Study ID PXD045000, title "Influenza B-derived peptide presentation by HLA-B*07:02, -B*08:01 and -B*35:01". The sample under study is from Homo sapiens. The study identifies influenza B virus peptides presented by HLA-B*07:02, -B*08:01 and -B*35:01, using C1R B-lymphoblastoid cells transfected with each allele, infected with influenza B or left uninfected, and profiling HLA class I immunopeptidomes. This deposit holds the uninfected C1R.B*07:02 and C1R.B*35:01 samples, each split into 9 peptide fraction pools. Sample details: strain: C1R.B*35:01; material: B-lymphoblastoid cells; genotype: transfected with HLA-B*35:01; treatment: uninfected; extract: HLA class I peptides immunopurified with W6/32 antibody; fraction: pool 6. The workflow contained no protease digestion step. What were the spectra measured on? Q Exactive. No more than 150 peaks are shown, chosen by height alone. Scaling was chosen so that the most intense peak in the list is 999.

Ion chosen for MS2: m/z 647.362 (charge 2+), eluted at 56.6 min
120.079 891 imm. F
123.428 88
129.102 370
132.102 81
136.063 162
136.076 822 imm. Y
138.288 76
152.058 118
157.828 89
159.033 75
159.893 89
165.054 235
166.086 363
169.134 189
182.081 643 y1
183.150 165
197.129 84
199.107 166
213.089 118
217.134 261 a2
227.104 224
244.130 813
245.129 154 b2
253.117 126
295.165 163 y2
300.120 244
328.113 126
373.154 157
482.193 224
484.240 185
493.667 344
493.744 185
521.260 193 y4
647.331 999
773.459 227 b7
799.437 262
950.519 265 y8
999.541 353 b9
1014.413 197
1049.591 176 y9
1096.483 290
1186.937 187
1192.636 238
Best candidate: FPVSKTLPELY, probability 99%
Modified residues: none | Theoretical neutral mass: 1292.7016 Da | Intensity explained: 36% | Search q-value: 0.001 | From protein: Plasma alpha-L-fucosidase (FUCA2, Q9BTY2) | Species: Homo sapiens | Observed mass: 1292.709 Da